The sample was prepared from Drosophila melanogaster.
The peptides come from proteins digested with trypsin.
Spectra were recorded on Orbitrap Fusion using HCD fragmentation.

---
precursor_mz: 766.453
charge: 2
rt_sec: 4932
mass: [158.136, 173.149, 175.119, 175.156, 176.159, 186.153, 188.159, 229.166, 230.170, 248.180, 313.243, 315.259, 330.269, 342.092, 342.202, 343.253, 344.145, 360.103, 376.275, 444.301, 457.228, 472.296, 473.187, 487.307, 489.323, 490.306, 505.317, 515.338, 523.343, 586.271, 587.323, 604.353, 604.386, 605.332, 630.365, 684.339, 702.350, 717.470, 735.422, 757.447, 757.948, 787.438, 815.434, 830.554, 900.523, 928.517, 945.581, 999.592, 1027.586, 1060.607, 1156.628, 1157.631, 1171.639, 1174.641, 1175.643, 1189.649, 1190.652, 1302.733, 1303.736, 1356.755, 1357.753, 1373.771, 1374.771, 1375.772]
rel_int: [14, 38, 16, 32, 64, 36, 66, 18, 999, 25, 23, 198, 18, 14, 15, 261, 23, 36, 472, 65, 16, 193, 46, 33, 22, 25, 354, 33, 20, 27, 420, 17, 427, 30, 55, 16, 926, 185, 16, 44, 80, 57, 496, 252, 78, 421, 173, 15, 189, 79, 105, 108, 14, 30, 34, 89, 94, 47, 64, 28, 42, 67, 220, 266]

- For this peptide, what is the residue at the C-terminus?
  The residue is lysine (K).

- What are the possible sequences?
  {"(+229.16)-LEDDLIVEK(+229.16)": 0.99}

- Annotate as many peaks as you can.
  m/z 376.275: y1
m/z 505.317: y2
m/z 604.386: y3
m/z 717.470: y4
m/z 830.554: y5
m/z 945.581: y6
m/z 1060.607: y7
m/z 1189.649: y8
m/z 343.253: b1
m/z 472.296: b2
m/z 587.323: b3
m/z 702.350: b4
m/z 815.434: b5
m/z 928.517: b6
m/z 1027.586: b7
m/z 1156.628: b8
m/z 487.307: y2-H2O
m/z 1171.639: y8-H2O
m/z 684.339: b4-H2O
m/z 315.259: a1
m/z 444.301: a2
m/z 787.438: a5
m/z 900.523: a6
m/z 999.592: a7
m/z 757.447: precursor-H2O 2+
m/z 342.092: internal EDD-H2O
m/z 342.202: internal DLI
m/z 344.145: internal DDL
m/z 360.103: internal EDD
m/z 457.228: internal DDLI
m/z 473.187: internal EDDL
m/z 230.170: tag ion
m/z 757.948: precursor-H2O 2+ M+1
m/z 1157.631: b8 M+1
m/z 1190.652: y8 M+1

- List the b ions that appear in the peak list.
  b1, b2, b3, b4, b5, b6, b7 and b8.

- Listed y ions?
  y1, y2, y3, y4, y5, y6, y7 and y8.

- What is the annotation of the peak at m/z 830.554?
  It is y5 at m/z 830.554: the last 5 residues (LIVEK), charge 1+.

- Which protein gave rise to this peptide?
  Tropomyosin-1, isoforms 33/34 (Tm1, P49455), residues 256 to 264.